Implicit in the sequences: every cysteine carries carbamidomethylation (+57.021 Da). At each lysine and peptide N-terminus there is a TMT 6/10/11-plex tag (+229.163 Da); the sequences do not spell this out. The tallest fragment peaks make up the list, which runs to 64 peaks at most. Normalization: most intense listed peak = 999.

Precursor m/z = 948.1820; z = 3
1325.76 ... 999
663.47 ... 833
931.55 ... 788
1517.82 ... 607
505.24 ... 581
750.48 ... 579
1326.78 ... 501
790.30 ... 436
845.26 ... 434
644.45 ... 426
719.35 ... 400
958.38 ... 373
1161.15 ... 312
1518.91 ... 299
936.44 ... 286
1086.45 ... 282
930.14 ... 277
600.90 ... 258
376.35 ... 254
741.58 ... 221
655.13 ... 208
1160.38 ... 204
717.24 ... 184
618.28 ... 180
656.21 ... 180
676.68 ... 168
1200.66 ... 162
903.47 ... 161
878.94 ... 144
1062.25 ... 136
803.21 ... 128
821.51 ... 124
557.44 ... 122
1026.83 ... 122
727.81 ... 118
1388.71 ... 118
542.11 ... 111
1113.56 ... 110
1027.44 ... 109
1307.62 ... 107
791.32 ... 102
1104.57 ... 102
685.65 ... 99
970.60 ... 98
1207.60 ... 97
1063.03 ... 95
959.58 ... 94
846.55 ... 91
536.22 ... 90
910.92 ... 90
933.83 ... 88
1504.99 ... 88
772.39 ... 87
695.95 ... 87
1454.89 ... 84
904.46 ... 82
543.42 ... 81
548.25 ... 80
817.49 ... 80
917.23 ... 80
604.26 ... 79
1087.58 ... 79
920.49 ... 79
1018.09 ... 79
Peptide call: DQMLQIQNSTEPDPLLATLEK
Assignment confidence: 0.99
Modifications: only the fixed ones; Theoretical neutral mass: 2841.5200 Da; Bond coverage: 15 of 20; Protein match: Serine/threonine-protein phosphatase 6 regulatory subunit 3 (PPP6R3, Q5H9R7); Residues: 224-244; Taxon: Homo sapiens
Peak identities: 505.24 = y_2+; 618.28 = y_3+; 719.35 = y_4+; 790.30 = y_5+; 903.47 = y_6+; 1113.56 = y_8+; 557.44 = y_8++; 1325.76 = y_10+; 663.47 = y_10++; 727.81 = y_11++; 878.94 = y_14++; 604.26 = b_3+; 717.24 = b_4+; 845.26 = b_5+; 958.38 = b_6+; 1086.45 = b_7+; 1200.66 = b_8+; 600.90 = b_8++; 644.45 = b_9++; 1388.71 = b_10+; 970.60 = b_15++; 1026.83 = b_16++; 772.39 = y_5-H2O+; 1307.62 = y_10-H2O+; 750.48 = b_11-H2O++; 1018.09 = b_16-H2O++; 791.32 = y_5+ isotope; 904.46 = y_6+ isotope; 959.58 = b_6+ isotope; 1087.58 = b_7+ isotope; 1326.78 = y_10+ isotope

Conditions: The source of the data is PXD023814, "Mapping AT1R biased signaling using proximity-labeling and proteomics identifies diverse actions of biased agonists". Organism of origin: Homo sapiens. Conditions of this sample: material: cells (streptavidin-enriched proximity-labeled proteins); genotype: doxycycline-inducible AT1R-APEX overexpression; extract: biotin-streptavidin enrichment; method: TMT multiplexed labeling, Orbitrap. Digested with trypsin. Fragmentation technique: CID. Fragment masses are of low resolution, good to about 0.5 m/z.